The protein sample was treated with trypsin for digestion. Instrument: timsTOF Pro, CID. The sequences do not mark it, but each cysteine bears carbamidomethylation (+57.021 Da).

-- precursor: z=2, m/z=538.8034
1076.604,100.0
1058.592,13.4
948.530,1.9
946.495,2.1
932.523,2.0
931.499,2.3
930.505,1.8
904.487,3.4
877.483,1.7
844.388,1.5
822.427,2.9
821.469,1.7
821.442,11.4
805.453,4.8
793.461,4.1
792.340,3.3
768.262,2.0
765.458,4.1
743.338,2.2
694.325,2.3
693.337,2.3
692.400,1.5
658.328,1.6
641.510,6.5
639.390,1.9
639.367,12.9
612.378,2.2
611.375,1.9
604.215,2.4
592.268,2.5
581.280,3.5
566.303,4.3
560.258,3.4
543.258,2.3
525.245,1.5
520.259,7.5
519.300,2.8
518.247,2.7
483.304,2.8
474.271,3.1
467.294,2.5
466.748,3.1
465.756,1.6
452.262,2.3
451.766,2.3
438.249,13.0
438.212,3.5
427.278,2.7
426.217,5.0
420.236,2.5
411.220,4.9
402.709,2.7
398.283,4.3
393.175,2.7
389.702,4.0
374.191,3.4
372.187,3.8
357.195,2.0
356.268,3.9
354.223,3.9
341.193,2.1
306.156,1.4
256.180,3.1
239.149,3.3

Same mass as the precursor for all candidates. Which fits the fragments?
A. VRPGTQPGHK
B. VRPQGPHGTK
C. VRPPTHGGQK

Candidate A, VRPGTQPGHK.

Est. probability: 0.99
What each peak is: {"1076.604": "prec", "438.249": "y4", "639.367": "b6", "821.442": "y8", "411.220": "y8++", "566.303": "y5", "239.149": "b2-NH3", "256.180": "b2", "402.709": "y8-NH3++", "341.193": "y3", "611.375": "a6", "930.505": "b9", "465.756": "b9++"}